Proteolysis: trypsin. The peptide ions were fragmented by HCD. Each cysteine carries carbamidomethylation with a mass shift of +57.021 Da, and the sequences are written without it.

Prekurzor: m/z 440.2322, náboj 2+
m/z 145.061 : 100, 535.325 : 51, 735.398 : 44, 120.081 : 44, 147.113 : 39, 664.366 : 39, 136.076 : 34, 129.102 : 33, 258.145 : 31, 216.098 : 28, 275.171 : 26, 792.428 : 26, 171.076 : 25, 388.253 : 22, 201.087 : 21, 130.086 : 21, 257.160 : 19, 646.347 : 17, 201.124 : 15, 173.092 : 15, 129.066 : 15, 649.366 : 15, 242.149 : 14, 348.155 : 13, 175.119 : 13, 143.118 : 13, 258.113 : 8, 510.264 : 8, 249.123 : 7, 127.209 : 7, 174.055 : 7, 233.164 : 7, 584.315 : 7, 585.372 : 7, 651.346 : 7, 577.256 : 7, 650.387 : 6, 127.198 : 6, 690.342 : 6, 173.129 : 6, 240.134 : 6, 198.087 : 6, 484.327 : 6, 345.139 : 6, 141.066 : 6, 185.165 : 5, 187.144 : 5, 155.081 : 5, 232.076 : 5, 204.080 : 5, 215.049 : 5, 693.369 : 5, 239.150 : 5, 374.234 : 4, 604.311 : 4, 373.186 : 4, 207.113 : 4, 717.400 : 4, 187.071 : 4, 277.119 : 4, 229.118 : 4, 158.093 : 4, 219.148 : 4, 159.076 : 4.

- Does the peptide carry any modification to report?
  No reportable modification.

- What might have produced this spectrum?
  1. SGAEFLQK (prob. 99%)

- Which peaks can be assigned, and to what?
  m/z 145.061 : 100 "b2", 535.325 : 51 "y4", 735.398 : 44 "y6", 120.081 : 44 "imm. F", 147.113 : 39 "y1", 664.366 : 39 "y5", 136.076 : 34 "n/a", 129.102 : 33 "y1-H2O", 258.145 : 31 "y2-NH3", 216.098 : 28 "b3", 275.171 : 26 "y2", 792.428 : 26 "y7", 171.076 : 25 "n/a", 388.253 : 22 "y3", 201.087 : 21 "int. AE", 130.086 : 21 "y1-NH3", 257.160 : 19 "y2-H2O", 646.347 : 17 "y5-H2O", 201.124 : 15 "n/a", 173.092 : 15 "int. AE-CO", 129.066 : 15 "int. GA", 649.366 : 15 "n/a", 242.149 : 14 "int. LQ", 348.155 : 13 "int. AEF", 175.119 : 13 "n/a", 143.118 : 13 "n/a", 258.113 : 8 "n/a", 510.264 : 8 "n/a", 249.123 : 7 "int. EF-CO", 127.209 : 7 "n/a", 174.055 : 7 "n/a", 233.164 : 7 "n/a", 584.315 : 7 "n/a", 585.372 : 7 "n/a", 651.346 : 7 "n/a", 577.256 : 7 "n/a", 650.387 : 6 "n/a", 127.198 : 6 "n/a", 690.342 : 6 "n/a", 173.129 : 6 "n/a", 240.134 : 6 "n/a", 198.087 : 6 "b3-H2O", 484.327 : 6 "n/a", 345.139 : 6 "b4", 141.066 : 6 "n/a", 185.165 : 5 "n/a", 187.144 : 5 "n/a", 155.081 : 5 "n/a", 232.076 : 5 "n/a", 204.080 : 5 "n/a", 215.049 : 5 "n/a", 693.369 : 5 "n/a", 239.150 : 5 "n/a", 374.234 : 4 "n/a", 604.311 : 4 "n/a", 373.186 : 4 "n/a", 207.113 : 4 "n/a", 717.400 : 4 "y6-H2O", 187.071 : 4 "n/a", 277.119 : 4 "int. EF", 229.118 : 4 "n/a", 158.093 : 4 "n/a", 219.148 : 4 "n/a", 159.076 : 4 "n/a".

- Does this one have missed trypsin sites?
  None were missed.

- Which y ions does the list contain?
  y1, y2, y3, y4, y5, y6 and y7.

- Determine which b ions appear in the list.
  b2, b3 and b4.

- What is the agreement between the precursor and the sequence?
  The theoretical m/z is 440.2322, which gives an error of +0.1 ppm.